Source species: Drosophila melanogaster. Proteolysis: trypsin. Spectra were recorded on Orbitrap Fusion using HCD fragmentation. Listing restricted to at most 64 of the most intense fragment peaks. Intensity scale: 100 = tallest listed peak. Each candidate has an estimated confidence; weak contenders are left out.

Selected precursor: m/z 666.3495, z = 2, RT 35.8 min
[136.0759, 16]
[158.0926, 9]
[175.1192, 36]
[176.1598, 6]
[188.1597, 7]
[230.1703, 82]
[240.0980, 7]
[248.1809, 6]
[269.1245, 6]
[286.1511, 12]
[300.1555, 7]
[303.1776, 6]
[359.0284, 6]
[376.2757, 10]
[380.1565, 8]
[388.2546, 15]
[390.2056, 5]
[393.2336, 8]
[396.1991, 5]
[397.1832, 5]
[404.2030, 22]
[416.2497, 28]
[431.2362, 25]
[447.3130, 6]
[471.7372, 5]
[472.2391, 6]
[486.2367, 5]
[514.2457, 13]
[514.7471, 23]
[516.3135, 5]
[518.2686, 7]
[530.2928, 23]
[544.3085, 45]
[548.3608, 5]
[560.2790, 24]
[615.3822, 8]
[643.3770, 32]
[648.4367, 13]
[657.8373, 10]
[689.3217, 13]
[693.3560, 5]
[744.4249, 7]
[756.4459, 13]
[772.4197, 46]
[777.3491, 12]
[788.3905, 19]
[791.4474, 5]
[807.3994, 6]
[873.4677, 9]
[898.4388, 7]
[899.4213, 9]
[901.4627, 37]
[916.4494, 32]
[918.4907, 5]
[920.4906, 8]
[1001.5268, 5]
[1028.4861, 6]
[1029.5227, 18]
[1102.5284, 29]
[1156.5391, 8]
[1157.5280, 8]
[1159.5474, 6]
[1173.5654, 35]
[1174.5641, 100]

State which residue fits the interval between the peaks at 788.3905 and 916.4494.
gap=128.0589; residue=glutamine (Q); residue mass=128.0586

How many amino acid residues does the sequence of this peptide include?
8 amino acid residues.

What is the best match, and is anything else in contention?
[TMT6plex]-WQVEEQQR
Match confidence: almost certain, 99%

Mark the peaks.
y1-17 (158.0926); y1 (175.1192); cleaved tag (230.1703); y2-17 (286.1511); y2 (303.1776); a1 (388.2546); b1 (416.2497); y3 (431.2362); a2 (516.3135); b2 (544.3085); y4 (560.2790); a3 (615.3822); b3 (643.3770); parent-17^2 (657.8373); y5 (689.3217); a4 (744.4249); b4 (772.4197); y6 (788.3905); a5 (873.4677); y7-18 (898.4388); y7-17 (899.4213); b5 (901.4627); y7 (916.4494); a6 (1001.5268); b6 (1029.5227)

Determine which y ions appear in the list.
y1, y2, y3, y4, y5, y6 and y7.